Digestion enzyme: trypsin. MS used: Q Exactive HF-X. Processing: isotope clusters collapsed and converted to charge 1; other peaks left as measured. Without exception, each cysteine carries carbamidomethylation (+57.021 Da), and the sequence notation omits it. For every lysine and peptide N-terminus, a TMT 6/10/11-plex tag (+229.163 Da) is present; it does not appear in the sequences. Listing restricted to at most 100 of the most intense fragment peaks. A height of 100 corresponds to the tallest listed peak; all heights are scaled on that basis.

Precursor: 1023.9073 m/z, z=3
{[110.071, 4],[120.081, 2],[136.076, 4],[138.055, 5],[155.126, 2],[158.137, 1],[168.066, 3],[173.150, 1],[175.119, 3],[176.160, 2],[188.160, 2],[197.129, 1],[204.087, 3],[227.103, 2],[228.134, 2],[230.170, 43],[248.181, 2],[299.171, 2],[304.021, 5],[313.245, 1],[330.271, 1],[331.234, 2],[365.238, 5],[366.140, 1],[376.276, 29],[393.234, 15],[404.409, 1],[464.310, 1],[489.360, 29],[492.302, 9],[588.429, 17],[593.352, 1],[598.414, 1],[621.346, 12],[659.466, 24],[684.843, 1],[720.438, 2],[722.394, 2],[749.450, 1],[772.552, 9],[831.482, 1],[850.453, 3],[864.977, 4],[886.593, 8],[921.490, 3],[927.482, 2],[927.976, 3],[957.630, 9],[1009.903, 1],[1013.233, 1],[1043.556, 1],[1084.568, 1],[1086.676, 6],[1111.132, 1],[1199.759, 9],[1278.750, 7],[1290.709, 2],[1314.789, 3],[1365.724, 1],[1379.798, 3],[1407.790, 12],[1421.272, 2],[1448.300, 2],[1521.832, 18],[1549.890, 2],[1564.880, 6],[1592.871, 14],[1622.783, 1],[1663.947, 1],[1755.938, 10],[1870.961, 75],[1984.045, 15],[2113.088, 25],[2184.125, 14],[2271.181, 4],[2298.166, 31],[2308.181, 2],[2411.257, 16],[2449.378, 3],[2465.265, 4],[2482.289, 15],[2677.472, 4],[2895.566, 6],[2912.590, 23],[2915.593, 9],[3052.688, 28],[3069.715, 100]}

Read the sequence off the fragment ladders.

At charge 3+, a precursor m/z of 1023.9073 gives a neutral mass of 3068.700 Da.

y series, C-terminal end first, starting from the mass of water plus a proton (19.018):
y1 376.276: +357.258 = K(+229.16)
y2 489.360: +113.084 = L/I
y3 588.429: +99.069 = V
y4 659.466: +71.037 = A
y5 772.552: +113.086 = L/I
y6 886.593: +114.041 = N
y7 957.630: +71.037 = A
y8 1086.676: +129.046 = E
y9 1199.759: +113.083 = L/I
y10 1314.789: +115.030 = D
y ion 2449.378: +1134.589 = an unresolved gap
y ion 2677.472: +228.094 = maybe D + L/I, or E + V, or M + P, or N + N; order not shown
Intact peptide (MH+) less the final y ion: 392.24 = Y with the terminal +229.16

b ladder from the N-terminus, baseline proton = 1.007:
b1 393.234: +392.227 = Y with the terminal +229.16
b2 492.302: +99.068 = V
b3 621.346: +129.044 = E
b4 722.394: +101.048 = T
b5 850.453: +128.059 = Q
b6 921.490: +71.037 = A
b7 1278.750: +357.260 = K(+229.16)
b8 1407.790: +129.040 = E
b9 1521.832: +114.042 = N
b10 1592.871: +71.039 = A
b11 1755.938: +163.067 = Y
b12 1870.961: +115.023 = D
b13 1984.045: +113.084 = L/I
b14 2113.088: +129.043 = E
b15 2184.125: +71.037 = A
b16 2298.166: +114.041 = N
b17 2411.257: +113.091 = L/I
b18 2482.289: +71.032 = A
MH+ less water exceeds the last b ion by 569.41, corresponding to an unresolved gap

It matches YVETQAKENAYDLEANLAVLK, which is 3068.700 Da by calculation. The steps do not tell L from I, so the letters chosen there are not shown by the ladders.

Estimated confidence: 99%
Fragment annotation:
mz,ion
376.276,y1
489.360,y2
588.429,y3
659.466,y4
772.552,y5
886.593,y6
957.630,y7
1086.676,y8
1199.759,y9
1314.789,y10
2449.378,y18
2677.472,y20
393.234,b1
492.302,b2
621.346,b3
722.394,b4
850.453,b5
921.490,b6
1278.750,b7
1407.790,b8
1521.832,b9
1592.871,b10
1755.938,b11
1870.961,b12
1984.045,b13
2113.088,b14
2184.125,b15
2298.166,b16
2411.257,b17
2482.289,b18
2465.265,b18-NH3
365.238,a1
464.310,a2
593.352,a3
1379.798,a8
1564.880,a10
3069.715,precursor
228.134,NL internal
299.171,ANL internal
136.076,immonium Y
230.170,cleaved tag